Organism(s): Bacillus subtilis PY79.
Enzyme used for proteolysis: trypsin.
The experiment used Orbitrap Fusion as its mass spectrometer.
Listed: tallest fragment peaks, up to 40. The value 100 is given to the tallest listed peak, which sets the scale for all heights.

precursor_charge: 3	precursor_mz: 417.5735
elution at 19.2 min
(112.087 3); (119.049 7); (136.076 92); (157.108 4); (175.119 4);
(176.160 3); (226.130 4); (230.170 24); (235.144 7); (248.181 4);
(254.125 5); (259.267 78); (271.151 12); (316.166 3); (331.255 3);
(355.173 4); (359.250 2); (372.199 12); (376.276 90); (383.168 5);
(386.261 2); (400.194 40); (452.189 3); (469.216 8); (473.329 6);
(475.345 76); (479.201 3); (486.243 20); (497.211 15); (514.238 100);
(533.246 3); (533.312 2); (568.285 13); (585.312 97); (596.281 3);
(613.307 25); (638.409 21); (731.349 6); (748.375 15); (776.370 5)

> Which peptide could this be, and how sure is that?
#1 RNENVYVK[TMT6plex] (prob. 99%)

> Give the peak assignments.
- 514.238: b4
- 585.312: a5
- 136.076: imm(Y)
- 376.276: y1
- 475.345: y2
- 400.194: b3
- 613.307: b5
- 230.170: intact tag
- 638.409: y3
- 486.243: a4
- 497.211: b4-NH3
- 748.375: a6
- 372.199: a3
- 271.151: b2
- 776.370: b6
- 254.125: b2-NH3
- 383.168: b3-NH3
- 112.087: imm(R-NH3)
- 596.281: b5-NH3
- 359.250: y1-NH3

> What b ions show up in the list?
b2, b3, b4, b5 and b6.

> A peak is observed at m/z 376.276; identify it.
m/z 376.276 is y1: the last residue (K), charge 1+.

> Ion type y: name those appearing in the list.
y1, y2 and y3.